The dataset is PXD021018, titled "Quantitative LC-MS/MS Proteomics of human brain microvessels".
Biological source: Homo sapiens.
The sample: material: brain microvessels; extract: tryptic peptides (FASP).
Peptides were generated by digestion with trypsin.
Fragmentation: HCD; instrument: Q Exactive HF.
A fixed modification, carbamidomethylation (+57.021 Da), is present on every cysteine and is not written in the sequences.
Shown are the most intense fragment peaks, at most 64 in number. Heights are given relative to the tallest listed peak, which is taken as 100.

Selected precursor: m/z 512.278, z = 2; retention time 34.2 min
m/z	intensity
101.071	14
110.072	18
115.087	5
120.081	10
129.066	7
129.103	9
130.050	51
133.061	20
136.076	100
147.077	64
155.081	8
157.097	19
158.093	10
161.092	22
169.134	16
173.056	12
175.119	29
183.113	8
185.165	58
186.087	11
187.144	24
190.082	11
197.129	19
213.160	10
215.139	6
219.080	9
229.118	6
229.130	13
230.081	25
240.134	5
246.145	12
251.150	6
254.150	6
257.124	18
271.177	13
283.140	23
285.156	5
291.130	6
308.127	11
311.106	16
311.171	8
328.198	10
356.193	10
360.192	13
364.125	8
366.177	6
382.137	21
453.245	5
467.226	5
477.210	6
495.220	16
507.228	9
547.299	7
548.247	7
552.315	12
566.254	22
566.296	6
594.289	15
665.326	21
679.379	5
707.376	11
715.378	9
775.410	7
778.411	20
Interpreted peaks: immonium Q at 101.07, immonium H at 110.07, y1-H2O at 129.07, y1-NH3 at 130.05, y1 at 147.08, a2 at 185.17, b2 at 213.16, y2-NH3 at 229.12, y2 at 246.15, EDH-H2O internal at 364.13, DHL internal at 366.18, EDH internal at 382.14, EDHL internal at 495.22, a5 at 566.30, b5 at 594.29, y6-NH3 at 665.33, a6 at 679.38, b6 at 707.38, b7 at 778.41
What it could be:
* LVEDHLAVQ: probable, 95%
Modified residues: none
Backbone bonds with an ion: 5 of 8
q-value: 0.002